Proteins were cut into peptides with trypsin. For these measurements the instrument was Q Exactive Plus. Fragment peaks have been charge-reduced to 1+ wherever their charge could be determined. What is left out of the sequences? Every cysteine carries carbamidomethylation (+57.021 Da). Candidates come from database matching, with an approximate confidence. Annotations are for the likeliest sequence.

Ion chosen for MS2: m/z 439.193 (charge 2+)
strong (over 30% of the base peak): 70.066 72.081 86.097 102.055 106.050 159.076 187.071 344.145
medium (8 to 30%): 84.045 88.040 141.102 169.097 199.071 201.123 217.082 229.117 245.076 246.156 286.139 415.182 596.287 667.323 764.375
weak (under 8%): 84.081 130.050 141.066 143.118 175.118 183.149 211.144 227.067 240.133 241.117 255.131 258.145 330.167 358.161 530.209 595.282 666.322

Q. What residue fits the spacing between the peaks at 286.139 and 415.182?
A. The spacing comes out at 129.043. That corresponds to glutamate (E), residue mass 129.043.

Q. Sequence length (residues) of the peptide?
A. The peptide has 8 residues.

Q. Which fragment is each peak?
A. y1 106.05; b2 187.07; b3 286.14; b4 415.18; b5 530.21; y2-H2O 217.08; y3-H2O 330.17; a1 88.04; a2 159.08; a3 258.15; int VE-CO 201.12; int ED-H2O 227.07; int VE 229.12; int ED 245.08; int VED 344.15; int EDL 358.16; imm. V 72.08; imm. E-H2O 84.05; imm. L/I 86.10; imm. E 102.06

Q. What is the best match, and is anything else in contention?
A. DAVEDLES, confident, 98%

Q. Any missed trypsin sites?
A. Zero missed sites.

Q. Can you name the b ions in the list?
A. b2, b3, b4 and b5.